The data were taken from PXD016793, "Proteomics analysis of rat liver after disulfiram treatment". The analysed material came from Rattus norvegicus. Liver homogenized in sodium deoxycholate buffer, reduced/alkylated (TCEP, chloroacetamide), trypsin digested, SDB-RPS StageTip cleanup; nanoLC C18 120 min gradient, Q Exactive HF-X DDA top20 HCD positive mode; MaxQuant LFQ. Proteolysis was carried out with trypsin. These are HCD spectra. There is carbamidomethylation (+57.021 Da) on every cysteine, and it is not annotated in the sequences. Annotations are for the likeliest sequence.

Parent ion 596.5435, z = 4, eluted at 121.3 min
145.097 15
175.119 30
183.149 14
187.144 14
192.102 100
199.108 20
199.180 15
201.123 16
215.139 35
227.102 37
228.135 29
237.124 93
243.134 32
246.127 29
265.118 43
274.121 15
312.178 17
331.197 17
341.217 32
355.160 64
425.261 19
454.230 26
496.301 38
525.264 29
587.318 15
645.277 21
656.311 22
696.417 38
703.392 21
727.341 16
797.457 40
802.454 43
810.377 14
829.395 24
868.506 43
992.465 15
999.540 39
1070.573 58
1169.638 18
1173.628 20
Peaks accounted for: y1 +R 175.119 | y5 645.277 | y7 +AI 829.395 | y8 +Y 992.465 | a2 145.097
Potential peptides:
* ATLYALSHAVNSYYAIMDHSR: 60%
* something else: 40%
Another precursor seems to contribute: YTPEQVAMATVTALHR (3+), giving b2 265.118 | y2 312.178 | y3 425.261 | y4 496.301 | y6 696.417 | y7 797.457 | y9 999.540 | y10 1070.573